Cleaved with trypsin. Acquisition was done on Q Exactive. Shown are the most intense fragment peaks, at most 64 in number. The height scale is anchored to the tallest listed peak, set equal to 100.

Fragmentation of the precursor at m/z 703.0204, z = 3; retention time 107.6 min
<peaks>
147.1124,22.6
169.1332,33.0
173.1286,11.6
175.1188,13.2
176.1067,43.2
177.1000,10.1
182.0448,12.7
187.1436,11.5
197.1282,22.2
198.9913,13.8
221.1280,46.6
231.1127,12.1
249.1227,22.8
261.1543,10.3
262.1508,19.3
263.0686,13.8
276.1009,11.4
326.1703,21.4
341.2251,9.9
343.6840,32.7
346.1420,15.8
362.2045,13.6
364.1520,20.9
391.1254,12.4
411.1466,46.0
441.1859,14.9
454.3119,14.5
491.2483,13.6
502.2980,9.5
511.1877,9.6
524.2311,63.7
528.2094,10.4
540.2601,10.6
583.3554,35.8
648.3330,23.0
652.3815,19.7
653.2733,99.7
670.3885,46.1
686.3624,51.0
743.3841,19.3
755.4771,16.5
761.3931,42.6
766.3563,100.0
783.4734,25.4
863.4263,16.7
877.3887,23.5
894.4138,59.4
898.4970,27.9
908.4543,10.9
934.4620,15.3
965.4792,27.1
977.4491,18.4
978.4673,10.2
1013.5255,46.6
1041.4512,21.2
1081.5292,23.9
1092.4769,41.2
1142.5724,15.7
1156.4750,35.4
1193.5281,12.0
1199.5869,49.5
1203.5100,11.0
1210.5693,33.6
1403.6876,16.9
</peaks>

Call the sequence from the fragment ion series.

Precursor neutral mass is 2106.039 Da (m/z 703.0204, charge state 3+).

From the C-terminus, the y series, with water plus one proton (19.018) as its origin:
y1 147.1124: +128.0946 = K
y 502.2980: +355.1856 = residues not identified by this step
y 761.3931: +259.0951 = a mass that would fit M + Q
y 908.4543: +147.0612 = F
y 965.4792: +57.0249 = G
What remains between the final y ion and the whole peptide (MH+)? 1141.57 = residues not identified by this step

We read the b series from the N-terminus, starting from a proton (1.007):
b 341.2251: +340.2178 = residues not identified by this step
b 454.3119: +113.0868 = L/I
b 583.3554: +129.0435 = E
b 670.3885: +87.0331 = S
b 783.4734: +113.0849 = L/I
b 898.4970: +115.0236 = D
b 1013.5255: +115.0285 = D
b 1142.5724: +129.0469 = E
b 1199.5869: +57.0145 = G
b 1403.6876: +204.1007 = a mass that would fit F + G

Given the precursor mass, the b ion at 1403.6876 and the y ion at 761.3931 break bonds that are 57.03 apart: G
Given the precursor mass, the b ion at 1403.6876 and the y ion at 502.2980 break bonds that are 202.07 apart: a mass that would fit A + M, or D + S

These singly charged ions give only part of the sequence: <gap 340.2178>LESLDDEGFG<gap 202.07><gap 355.1856>K. L = Leu or Ile.

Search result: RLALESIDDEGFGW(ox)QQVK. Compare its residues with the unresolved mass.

340.2178: RLA, 340.222 by calculation
202.07: W(ox), 202.074 by calculation
355.1856: QQV, 355.186 by calculation
Whole peptide: calculated 2106.038 Da, measured 2106.039.

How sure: 0.90
Identified fragments: 147.1124 y1, 341.2251 b3, 454.3119 b4, 502.2980 y4, 583.3554 b5, 652.3815 b6-H2O, 670.3885 b6, 755.4771 a7, 761.3931 y6, 783.4734 b7, 898.4970 b8, 908.4543 y7, 965.4792 y8, 1013.5255 b9, 1142.5724 b10, 1199.5869 b11, 1403.6876 b13